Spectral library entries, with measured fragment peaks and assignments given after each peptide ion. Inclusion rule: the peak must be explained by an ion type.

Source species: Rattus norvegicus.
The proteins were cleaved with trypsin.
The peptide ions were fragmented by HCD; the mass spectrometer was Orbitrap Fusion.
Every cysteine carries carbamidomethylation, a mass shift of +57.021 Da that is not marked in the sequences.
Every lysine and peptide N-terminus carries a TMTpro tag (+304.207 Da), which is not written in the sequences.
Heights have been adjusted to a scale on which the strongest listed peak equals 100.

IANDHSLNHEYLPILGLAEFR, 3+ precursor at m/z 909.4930
120.081 16 F immonium
136.076 6 Y immonium
158.092 7 y1-17
175.119 24 y1
183.149 18 LP-28 internal
211.144 13 LP internal
225.098 5 HS internal
239.114 8 HE-28 internal
249.098 6 HE-18 internal
252.109 10 NH internal
267.109 11 HE internal
277.118 6 EF internal
305.214 23 tag ion
322.187 36 y2
324.229 9 LPI internal
381.152 12 NHE internal
381.250 10 PILG internal
390.304 19 a1
412.162 8 HEY-18 internal
418.299 29 b1
428.236 21 b5^2
430.172 6 HEY internal
462.747 28 b6-18^2
471.752 50 b6^2
489.335 7 b2
494.334 12 PILGL internal
519.288 7 b7-18^2
528.293 13 b7^2
565.370 6 PILGLA internal
585.315 17 b8^2
603.379 7 b3
645.334 14 b9-17^2
653.845 20 b9^2
675.347 7 y6-17
692.371 13 y6
718.366 25 b10^2
718.405 50 b4
799.898 15 b11^2
805.456 11 y7
827.470 12 a5
855.465 11 b5
924.490 7 b6-18
942.494 13 b6
998.567 11 y9-17
1015.593 100 y9
1128.677 22 y10
1169.626 14 b8
1291.738 34 y11
1420.781 19 y12
1557.839 14 y13
Conf.: secure

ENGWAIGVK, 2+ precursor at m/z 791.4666
159.092 7 W immonium
242.150 4 AIG internal
258.124 3 WA internal
305.214 60 tag ion
315.146 4 GWA internal
358.151 4 NGW internal
406.262 32 a1
429.188 6 NGWA internal
434.257 90 b1
434.292 4 y1-17
451.320 100 y1
520.305 7 a2
548.299 24 b2
550.388 18 y2
577.325 5 a3
605.321 31 b3
607.409 64 y3
720.493 26 y4
834.443 9 a5
845.410 3 b5-17
862.437 62 b5
947.529 7 a6
975.521 33 b6
977.611 5 y6
1032.541 21 b7
1034.628 6 y7
1103.618 3 a8
1131.609 5 b8
1148.677 3 y8
Conf.: secure

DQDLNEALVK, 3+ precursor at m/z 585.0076
157.134 3 AL-28 internal
173.093 2 EA-28 internal
185.129 1 AL internal
200.140 1 LN-28 internal
201.087 3 EA internal
201.124 3 DL-28 internal
216.098 4 QD-28 internal
228.135 5 LN internal
229.119 1 DL internal
244.093 20 QD internal
305.215 16 tag ion
315.130 3 NEA internal
357.178 3 QDL internal
392.247 5 a1
420.242 23 b1
451.321 81 y1
520.306 1 a2
548.301 16 b2
550.390 42 y2
646.303 4 b3-17
663.328 100 b3
663.474 11 y3
734.510 3 y4
748.418 4 a4
776.412 29 b4
890.455 16 b5
1019.498 8 b6
1090.535 4 b7
Conf.: secure

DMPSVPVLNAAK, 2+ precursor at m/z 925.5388
167.082 3 PS-18 internal
169.133 12 VP-28 internal
185.092 3 PS internal
197.128 12 VP internal
228.134 2 LN internal
266.150 6 PSV-18 internal
284.160 3 PSV internal
299.171 3 LNA internal
305.214 26 tag ion
310.213 7 PVL internal
392.247 5 a1
420.241 100 b1
424.255 8 PVLN internal
451.320 58 y1
495.292 8 PVLNA internal
505.330 3 y2-17
522.357 24 y2
523.287 12 a2
551.282 57 b2
566.331 3 PVLNAA internal
593.394 19 y3
648.335 8 b3
689.426 4 y4-18
707.372 12 a4
707.437 21 y4
717.356 14 b4-18
735.367 49 b4
806.441 32 a5
816.424 12 b5-18
820.521 20 y5
834.435 44 b5
919.589 4 y6
999.617 4 y7-17
1016.642 47 y7
1030.555 7 b7
1115.710 3 y8
1143.641 5 b8
1257.685 4 b9
1299.795 5 y10
1328.721 3 b10
Conf.: secure

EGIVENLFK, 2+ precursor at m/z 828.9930
120.081 14 F immonium
305.215 54 tag ion
406.262 28 a1
434.257 27 b1
451.320 100 y1
491.278 28 b2
576.368 21 a3
598.388 20 y2
604.362 37 b3
703.431 12 b4
711.472 7 y3
825.515 8 y4
832.476 16 b5
946.516 13 b6
954.556 6 y5
1059.602 7 b7
Conf.: secure